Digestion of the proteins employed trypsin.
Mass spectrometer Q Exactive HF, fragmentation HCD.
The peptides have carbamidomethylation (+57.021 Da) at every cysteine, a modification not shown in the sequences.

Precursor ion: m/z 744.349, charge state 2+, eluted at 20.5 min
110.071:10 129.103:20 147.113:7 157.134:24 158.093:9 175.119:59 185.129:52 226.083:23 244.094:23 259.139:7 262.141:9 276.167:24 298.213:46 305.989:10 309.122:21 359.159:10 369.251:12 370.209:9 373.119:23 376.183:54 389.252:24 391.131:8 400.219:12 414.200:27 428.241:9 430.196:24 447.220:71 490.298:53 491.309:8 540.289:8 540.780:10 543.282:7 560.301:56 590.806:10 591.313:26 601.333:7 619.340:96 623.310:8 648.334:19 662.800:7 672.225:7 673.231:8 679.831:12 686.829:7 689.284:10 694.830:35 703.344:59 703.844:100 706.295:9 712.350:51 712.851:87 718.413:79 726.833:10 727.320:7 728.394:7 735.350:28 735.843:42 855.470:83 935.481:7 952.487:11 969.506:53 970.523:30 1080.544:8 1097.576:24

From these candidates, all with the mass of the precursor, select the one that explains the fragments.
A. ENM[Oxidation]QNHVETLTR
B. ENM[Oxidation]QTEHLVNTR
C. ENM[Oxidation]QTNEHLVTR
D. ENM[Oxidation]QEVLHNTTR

Answer: A
Matched ions (b and y): 13 for A, 8 for B, 7 for C and 7 for D.

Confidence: 99%
Identified fragments:
y(1) 175.119
y(2) 276.167
y(3) 389.252
y(4) 490.298
y(5) 619.340
y(6) 718.413
y(7) 855.470
y(7)^2 428.241
y(8) 969.506
y(9) 1097.576
y(11)^2 679.831
b(2) 244.094
b(3) 391.131
y(1)-NH3 158.093
y(2)-NH3 259.139
y(5)-H2O 601.333
y(8)-NH3 952.487
y(9)-NH3 1080.544
y(9)-H2O^2 540.289
y(9)-NH3^2 540.780
b(2)-H2O 226.083
b(3)-H2O 373.119
b(6)-CH4SO 706.295
p-CH4SO^2 712.350
p-H2O^2 735.350
p-NH3^2 735.843
imm H 110.071
p-CH4SO^2 isotope 712.851